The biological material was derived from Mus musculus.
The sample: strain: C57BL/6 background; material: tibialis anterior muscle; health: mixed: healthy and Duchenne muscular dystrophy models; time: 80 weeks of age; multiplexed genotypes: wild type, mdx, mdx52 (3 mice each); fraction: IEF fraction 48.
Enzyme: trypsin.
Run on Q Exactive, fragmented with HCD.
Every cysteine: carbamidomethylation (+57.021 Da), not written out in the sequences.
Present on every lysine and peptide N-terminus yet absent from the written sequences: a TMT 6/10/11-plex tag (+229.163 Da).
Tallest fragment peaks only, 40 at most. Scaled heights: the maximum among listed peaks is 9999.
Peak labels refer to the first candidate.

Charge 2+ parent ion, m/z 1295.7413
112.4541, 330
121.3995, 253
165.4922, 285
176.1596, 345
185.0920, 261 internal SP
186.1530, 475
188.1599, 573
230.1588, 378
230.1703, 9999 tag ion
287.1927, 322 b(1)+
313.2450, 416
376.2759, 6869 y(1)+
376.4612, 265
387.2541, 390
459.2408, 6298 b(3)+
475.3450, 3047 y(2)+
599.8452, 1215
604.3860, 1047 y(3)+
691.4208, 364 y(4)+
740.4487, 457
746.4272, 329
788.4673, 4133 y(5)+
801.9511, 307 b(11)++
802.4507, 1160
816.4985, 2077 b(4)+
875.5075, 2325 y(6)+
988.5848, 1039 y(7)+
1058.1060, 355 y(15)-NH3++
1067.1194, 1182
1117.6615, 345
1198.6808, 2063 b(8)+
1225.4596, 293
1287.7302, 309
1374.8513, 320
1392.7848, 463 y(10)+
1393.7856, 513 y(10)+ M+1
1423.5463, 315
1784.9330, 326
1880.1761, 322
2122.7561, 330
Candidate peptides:
* GGDKPAVDLYQLSPSEVK, almost certain
PTMs: only the fixed ones
Calculated mass: 2589.4623 Da
Matched intensity: 80%
Bonds covered: 11 of 17
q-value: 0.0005
From protein: Phosphorylase b kinase regulatory subunit beta (Phkb, Q7TSH2)
Taxon: Mus musculus
Observed mass: 2589.468 Da
Order not shown by the fragments: G2-D3, P5-D8, L9-Q11